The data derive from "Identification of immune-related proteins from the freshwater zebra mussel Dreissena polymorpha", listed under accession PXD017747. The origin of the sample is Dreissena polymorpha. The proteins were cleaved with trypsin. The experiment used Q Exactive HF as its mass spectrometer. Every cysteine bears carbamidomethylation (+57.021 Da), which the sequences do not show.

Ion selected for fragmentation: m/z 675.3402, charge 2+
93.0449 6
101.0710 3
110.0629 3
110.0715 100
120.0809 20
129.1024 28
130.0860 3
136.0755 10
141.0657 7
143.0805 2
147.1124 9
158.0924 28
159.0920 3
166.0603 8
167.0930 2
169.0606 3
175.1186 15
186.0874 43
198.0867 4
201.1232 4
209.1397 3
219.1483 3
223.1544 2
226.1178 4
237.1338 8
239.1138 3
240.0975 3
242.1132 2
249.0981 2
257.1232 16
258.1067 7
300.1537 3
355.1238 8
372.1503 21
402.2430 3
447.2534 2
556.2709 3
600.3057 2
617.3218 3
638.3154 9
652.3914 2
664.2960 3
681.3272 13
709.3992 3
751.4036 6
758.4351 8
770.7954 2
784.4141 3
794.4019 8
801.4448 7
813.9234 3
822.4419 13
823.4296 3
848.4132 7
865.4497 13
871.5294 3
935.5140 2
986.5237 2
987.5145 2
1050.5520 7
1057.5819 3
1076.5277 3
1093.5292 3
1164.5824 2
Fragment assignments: 147.11 [y1 +K] | 447.25 [y3 +K[Carbamyl]E] | 681.33 [y5 +SM[Oxidation]] | 794.40 [y6 +I] | 865.45 [y7 +A] | 1164.58 [y10 +ADI] | 186.09 [b2 +NA] | 257.12 [b3 +A] | 372.15 [b4 +D] | 556.27 [b6 +IA] | 129.10 [y1-18] | 130.09 [y1-17] | 617.32 [y5-64] | 664.30 [y5-17] | 801.44 [y7-64] | 848.41 [y7-17] | 1076.53 [y9-17] | 169.06 [b2-17] | 239.11 [b3-18] | 240.10 [b3-17] | 355.12 [b4-17] | 158.09 [a2] | 258.11 [AAD internal] | 300.15 [ADI internal]
Putative peptide: NAADIAISM[Oxidation]K[Carbamyl]EK
Estimated probability: 90%
Mods: oxidation on M9 and carbamylation on K10
Formula: C55H96N16O21S
Share of listed intensity explained: 45%
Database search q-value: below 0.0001
Source protein: C3/C5 convertase (DPMN_149684, A0A9D4J5J2)
Position in protein: 150-161
Stretches of unproven order: N1-A2, S8-M9, K10-E11